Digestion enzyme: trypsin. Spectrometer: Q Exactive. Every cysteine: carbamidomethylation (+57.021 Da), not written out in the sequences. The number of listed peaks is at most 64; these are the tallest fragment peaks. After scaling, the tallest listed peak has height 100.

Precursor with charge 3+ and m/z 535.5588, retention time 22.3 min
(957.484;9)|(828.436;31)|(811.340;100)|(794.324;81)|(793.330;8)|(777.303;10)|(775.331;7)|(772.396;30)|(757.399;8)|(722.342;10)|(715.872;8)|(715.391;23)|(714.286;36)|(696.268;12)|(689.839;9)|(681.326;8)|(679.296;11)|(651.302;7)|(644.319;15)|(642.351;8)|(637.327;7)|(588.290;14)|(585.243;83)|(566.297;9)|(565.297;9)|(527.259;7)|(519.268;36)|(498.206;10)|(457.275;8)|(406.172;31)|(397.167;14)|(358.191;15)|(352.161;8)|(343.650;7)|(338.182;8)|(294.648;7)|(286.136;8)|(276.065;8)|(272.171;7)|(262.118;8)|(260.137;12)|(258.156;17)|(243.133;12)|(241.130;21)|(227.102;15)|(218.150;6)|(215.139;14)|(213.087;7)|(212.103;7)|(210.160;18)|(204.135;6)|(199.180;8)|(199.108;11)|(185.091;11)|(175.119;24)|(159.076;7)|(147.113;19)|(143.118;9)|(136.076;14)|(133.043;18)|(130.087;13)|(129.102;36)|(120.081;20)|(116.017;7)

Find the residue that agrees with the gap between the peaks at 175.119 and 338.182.
The difference is 163.063, which corresponds to tyrosine (Y), residue mass 163.063.

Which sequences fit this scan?
1. TRFNCDPESCYR [near certain]

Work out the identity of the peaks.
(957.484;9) ?|(828.436;31) ?|(811.340;100) y6|(794.324;81) b6|(793.330;8) y6-H2O|(777.303;10) b6-NH3|(775.331;7) ?|(772.396;30) ?|(757.399;8) ?|(722.342;10) ?|(715.872;8) ?|(715.391;23) ?|(714.286;36) y5|(696.268;12) y5-H2O|(689.839;9) ?|(681.326;8) ?|(679.296;11) b5|(651.302;7) a5|(644.319;15) ?|(642.351;8) ?|(637.327;7) ?|(588.290;14) ?|(585.243;83) y4|(566.297;9) ?|(565.297;9) ?|(527.259;7) ?|(519.268;36) b4|(498.206;10) y3|(457.275;8) ?|(406.172;31) y6++|(397.167;14) y6-H2O++|(358.191;15) ?|(352.161;8) ?|(343.650;7) ?|(338.182;8) y2|(294.648;7) ?|(286.136;8) ?|(276.065;8) internal CD|(272.171;7) ?|(262.118;8) internal FN|(260.137;12) b4++|(258.156;17) b2|(243.133;12) ?|(241.130;21) b2-NH3|(227.102;15) internal PE|(218.150;6) ?|(215.139;14) ?|(213.087;7) internal DP|(212.103;7) ?|(210.160;18) ?|(204.135;6) ?|(199.180;8) ?|(199.108;11) internal PE-CO|(185.091;11) internal DP-CO|(175.119;24) y1|(159.076;7) ?|(147.113;19) ?|(143.118;9) ?|(136.076;14) imm. Y|(133.043;18) imm. C(cam)|(130.087;13) ?|(129.102;36) ?|(120.081;20) imm. F|(116.017;7) ?